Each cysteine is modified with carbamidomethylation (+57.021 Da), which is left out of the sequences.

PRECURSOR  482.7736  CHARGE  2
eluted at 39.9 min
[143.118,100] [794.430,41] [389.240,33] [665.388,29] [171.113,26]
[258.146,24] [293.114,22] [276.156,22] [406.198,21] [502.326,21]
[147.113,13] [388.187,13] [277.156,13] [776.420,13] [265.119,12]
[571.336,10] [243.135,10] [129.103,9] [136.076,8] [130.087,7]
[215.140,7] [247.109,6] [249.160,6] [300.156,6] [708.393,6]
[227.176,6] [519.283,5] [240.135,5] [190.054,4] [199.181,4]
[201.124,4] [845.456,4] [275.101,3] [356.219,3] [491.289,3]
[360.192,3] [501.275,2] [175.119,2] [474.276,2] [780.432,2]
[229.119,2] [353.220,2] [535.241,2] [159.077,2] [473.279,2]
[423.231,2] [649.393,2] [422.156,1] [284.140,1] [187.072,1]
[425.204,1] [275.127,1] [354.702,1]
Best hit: GLQ(+0.98)YLLEK (confidence 99%)
Molecular formula: C45H73N9O14; Precursor error: +5.1 ppm; Bonds covered: 6 of 7; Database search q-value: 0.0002; Organism: Homo sapiens; Neutral mass: 963.533 Da; Order not fixed by the main ion series: G1-L2
Matched peaks: 143.12 = a2 | 794.43 = y6 | 389.24 = y3 | 665.39 = y5 | 171.11 = b2 | 258.15 = y2-H2O | 293.11 = int Q(+0.98)Y | 276.16 = y2 | 406.20 = int LQ(+0.98)Y | 502.33 = y4 | 147.11 = y1 | 277.16 = int YL | 776.42 = y6-H2O | 265.12 = int Q(+0.98)Y-CO | 243.14 = int LQ(+0.98) | 129.10 = y1-H2O | 136.08 = imm. Y | 130.09 = y1-NH3 | 215.14 = int LQ(+0.98)-CO | 249.16 = int YL-CO | 300.16 = b3 | 227.18 = int LL | 519.28 = int LQ(+0.98)YL | 199.18 = int LL-CO | 356.22 = int LLE

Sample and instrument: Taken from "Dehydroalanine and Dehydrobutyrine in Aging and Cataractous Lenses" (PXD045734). The biological material was derived from Homo sapiens. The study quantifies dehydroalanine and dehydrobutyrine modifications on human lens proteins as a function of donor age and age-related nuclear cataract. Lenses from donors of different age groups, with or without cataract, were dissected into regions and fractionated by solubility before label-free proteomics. Sample conditions: material: lens fiber cells; extract: urea-insoluble fraction; lens region: inner nucleus. The sample was digested using trypsin. The peptide ions were fragmented by HCD; the mass spectrometer was Q Exactive.